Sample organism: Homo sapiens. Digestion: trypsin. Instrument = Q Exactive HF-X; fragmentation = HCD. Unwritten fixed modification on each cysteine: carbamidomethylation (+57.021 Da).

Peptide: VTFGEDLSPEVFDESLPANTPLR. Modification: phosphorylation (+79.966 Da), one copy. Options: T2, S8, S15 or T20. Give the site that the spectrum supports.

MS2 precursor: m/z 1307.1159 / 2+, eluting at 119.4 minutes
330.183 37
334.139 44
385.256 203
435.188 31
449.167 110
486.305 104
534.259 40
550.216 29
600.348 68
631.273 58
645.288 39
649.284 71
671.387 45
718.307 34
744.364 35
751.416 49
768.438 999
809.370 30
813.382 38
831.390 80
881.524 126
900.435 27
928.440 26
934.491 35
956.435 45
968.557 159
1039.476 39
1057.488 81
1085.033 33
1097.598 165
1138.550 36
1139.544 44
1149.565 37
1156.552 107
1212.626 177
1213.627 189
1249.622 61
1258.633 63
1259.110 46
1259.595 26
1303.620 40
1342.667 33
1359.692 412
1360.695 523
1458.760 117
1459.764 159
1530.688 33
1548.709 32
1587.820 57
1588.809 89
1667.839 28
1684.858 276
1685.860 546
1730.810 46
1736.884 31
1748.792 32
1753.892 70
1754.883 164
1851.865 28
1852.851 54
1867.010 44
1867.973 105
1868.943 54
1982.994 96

The modification resides on S8; written in full, VTFGEDLS(+79.97)PEVFDESLPANTPLR. b5+ at 534.259, b6+ at 649.284 and y16+ at 1851.865 can be matched with the modification on S8, but not with it on T2. Localization to S8 is in line with y11+ at 1212.626, y12+ at 1359.692 and y15+ at 1684.858; localization to S15 is not. There is a fit between y7+ at 768.438, y12+ at 1359.692 and y15+ at 1684.858 and S8, and none between y7+ at 768.438, y12+ at 1359.692 and y15+ at 1684.858 and T20.

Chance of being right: 99%
Marked peaks: {"768.438": "y7+", "1685.860": "y15+ 13C", "1360.695": "y12+ 13C", "1359.692": "y12+", "1684.858": "y15+", "385.256": "y3+", "1213.627": "y11+ 13C", "1212.626": "y11+", "1097.598": "y10+", "968.557": "y9+", "1459.764": "y13+ 13C", "881.524": "y8+", "1458.760": "y13+", "449.167": "FGED internal", "1156.552": "b11-H3PO4+", "486.305": "y4+", "1057.488": "b10-H3PO4+", "831.390": "b8-H3PO4+", "649.284": "b6+", "1753.892": "y16-H3PO4+", "600.348": "y5+", "631.273": "b6-H2O+", "1587.820": "y14+", "751.416": "y7-NH3+", "671.387": "y6+", "334.139": "FGE internal", "1303.620": "b12-H3PO4+", "534.259": "b5+", "330.183": "b3-H2O+", "744.364": "b7-H2O+", "1342.667": "y12-NH3+", "435.188": "TFGE internal", "1851.865": "y16+", "1667.839": "y15-NH3+", "928.440": "b9-H3PO4+"}